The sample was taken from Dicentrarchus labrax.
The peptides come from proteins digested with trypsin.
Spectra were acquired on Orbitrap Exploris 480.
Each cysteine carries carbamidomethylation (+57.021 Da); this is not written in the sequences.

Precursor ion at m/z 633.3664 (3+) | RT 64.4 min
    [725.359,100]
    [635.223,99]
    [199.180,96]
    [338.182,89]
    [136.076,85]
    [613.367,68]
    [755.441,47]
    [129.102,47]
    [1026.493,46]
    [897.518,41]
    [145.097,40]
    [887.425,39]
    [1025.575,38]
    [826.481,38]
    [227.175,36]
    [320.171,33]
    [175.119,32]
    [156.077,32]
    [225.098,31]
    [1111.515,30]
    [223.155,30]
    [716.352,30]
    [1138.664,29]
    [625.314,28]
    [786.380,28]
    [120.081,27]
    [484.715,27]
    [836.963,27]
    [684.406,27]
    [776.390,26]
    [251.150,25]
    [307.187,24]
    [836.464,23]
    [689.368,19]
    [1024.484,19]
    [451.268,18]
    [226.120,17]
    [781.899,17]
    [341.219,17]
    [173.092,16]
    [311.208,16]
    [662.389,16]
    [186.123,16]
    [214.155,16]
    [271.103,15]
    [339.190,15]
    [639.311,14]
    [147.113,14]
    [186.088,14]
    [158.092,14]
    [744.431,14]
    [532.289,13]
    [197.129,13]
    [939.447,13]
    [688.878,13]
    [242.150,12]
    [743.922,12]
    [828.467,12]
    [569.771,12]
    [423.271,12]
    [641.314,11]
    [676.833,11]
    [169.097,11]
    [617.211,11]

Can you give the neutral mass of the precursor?
1897.077 Da. Working: subtract the proton mass 1.00728 from the m/z, then multiply by 3.

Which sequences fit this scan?
LLNAYGKLQAAAAPLVER
Estimated probability: 0.99

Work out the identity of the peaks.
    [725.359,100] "none"
    [635.223,99] "none"
    [199.180,96] "a2"
    [338.182,89] "none"
    [136.076,85] "immonium Y"
    [613.367,68] "y5"
    [755.441,47] "y7"
    [129.102,47] "none"
    [1026.493,46] "none"
    [897.518,41] "y9"
    [145.097,40] "none"
    [887.425,39] "none"
    [1025.575,38] "y10"
    [826.481,38] "y8"
    [227.175,36] "b2"
    [320.171,33] "none"
    [175.119,32] "y1"
    [156.077,32] "none"
    [225.098,31] "none"
    [1111.515,30] "none"
    [223.155,30] "none"
    [716.352,30] "none"
    [1138.664,29] "y11"
    [625.314,28] "none"
    [786.380,28] "none"
    [120.081,27] "none"
    [484.715,27] "none"
    [836.963,27] "y16 2+ M+1"
    [684.406,27] "y6"
    [776.390,26] "none"
    [251.150,25] "none"
    [307.187,24] "y5 2+"
    [836.464,23] "y16 2+"
    [689.368,19] "none"
    [1024.484,19] "none"
    [451.268,18] "none"
    [226.120,17] "none"
    [781.899,17] "none"
    [341.219,17] "b3"
    [173.092,16] "none"
    [311.208,16] "none"
    [662.389,16] "y13 2+"
    [186.123,16] "none"
    [214.155,16] "none"
    [271.103,15] "none"
    [339.190,15] "none"
    [639.311,14] "none"
    [147.113,14] "none"
    [186.088,14] "none"
    [158.092,14] "y1-NH3"
    [744.431,14] "none"
    [532.289,13] "none"
    [197.129,13] "none"
    [939.447,13] "none"
    [688.878,13] "none"
    [242.150,12] "none"
    [743.922,12] "y14 2+"
    [828.467,12] "none"
    [569.771,12] "none"
    [423.271,12] "none"
    [641.314,11] "none"
    [676.833,11] "none"
    [169.097,11] "none"
    [617.211,11] "none"

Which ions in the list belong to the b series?
b2 and b3.

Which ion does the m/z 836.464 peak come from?
Ion y16 2+ is the peak at m/z 836.464: the last 16 residues (NAYGKLQAAAAPLVER), charge 2+.

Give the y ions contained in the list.
y1, y5, y6, y7, y8, y9, y10, y11, y13, y14 and y16.